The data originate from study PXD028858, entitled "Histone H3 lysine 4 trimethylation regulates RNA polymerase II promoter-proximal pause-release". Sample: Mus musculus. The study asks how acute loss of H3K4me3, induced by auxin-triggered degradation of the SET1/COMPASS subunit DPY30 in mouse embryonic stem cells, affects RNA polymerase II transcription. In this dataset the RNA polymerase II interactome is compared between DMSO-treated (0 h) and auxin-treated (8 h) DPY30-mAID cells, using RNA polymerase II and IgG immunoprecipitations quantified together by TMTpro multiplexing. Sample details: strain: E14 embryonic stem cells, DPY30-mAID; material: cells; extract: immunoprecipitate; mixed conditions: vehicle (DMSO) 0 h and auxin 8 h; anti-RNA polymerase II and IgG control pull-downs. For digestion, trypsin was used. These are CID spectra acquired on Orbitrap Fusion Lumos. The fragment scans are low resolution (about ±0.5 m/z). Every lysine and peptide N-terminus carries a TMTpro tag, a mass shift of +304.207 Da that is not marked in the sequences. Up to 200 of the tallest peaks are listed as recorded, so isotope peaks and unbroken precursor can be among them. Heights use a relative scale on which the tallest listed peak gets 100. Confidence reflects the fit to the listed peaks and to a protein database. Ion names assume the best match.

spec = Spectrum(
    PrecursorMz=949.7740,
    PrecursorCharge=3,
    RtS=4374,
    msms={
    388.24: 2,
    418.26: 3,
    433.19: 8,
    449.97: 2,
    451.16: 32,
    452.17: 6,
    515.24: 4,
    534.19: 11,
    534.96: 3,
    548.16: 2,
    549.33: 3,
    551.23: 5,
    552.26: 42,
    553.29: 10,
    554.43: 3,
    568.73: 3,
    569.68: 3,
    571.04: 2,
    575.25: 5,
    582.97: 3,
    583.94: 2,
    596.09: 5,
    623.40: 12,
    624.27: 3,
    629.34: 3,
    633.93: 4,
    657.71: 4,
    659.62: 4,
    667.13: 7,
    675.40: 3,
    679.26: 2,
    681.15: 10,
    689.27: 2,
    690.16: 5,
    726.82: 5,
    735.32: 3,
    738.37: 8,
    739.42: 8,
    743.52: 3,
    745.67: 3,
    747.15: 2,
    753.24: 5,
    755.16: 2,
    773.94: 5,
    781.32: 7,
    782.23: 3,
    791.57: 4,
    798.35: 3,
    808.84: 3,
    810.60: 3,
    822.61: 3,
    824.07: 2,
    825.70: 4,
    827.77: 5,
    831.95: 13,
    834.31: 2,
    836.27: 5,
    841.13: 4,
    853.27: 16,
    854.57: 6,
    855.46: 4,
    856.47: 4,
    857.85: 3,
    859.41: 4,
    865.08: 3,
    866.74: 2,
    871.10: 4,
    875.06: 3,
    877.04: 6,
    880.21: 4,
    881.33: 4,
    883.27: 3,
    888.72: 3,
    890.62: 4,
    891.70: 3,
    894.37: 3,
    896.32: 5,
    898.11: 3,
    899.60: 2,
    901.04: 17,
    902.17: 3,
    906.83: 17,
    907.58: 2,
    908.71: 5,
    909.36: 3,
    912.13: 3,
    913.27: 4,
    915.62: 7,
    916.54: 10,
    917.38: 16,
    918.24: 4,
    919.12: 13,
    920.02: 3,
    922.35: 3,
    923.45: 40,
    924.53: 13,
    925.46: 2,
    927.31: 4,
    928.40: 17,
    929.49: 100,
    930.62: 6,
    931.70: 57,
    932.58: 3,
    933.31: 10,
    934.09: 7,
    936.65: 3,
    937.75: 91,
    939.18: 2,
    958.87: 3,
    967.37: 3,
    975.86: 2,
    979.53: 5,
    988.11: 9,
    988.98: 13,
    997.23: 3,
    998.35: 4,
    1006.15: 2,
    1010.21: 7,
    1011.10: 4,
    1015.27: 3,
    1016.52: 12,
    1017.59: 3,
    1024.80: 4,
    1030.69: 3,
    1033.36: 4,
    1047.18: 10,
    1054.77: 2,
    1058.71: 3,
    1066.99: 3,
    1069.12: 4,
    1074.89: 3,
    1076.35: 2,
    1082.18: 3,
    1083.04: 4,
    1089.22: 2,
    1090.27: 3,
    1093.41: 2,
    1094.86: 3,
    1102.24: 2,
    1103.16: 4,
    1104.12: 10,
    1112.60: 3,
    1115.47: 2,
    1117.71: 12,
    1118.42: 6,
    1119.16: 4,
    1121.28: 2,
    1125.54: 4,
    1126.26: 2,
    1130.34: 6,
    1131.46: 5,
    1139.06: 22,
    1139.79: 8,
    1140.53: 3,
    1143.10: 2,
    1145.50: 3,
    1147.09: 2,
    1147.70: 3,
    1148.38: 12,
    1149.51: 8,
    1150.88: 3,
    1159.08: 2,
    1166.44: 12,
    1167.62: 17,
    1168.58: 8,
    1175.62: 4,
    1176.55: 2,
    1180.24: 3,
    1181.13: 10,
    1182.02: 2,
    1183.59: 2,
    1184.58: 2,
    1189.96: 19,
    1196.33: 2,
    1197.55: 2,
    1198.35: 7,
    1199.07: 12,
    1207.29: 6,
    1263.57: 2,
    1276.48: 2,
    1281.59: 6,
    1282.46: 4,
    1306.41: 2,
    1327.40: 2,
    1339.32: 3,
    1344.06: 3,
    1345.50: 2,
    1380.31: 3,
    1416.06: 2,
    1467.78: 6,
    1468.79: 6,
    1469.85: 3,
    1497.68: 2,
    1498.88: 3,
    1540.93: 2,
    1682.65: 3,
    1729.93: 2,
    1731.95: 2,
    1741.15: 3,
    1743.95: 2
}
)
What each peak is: nothing assigned
Plausible peptides: no reliable match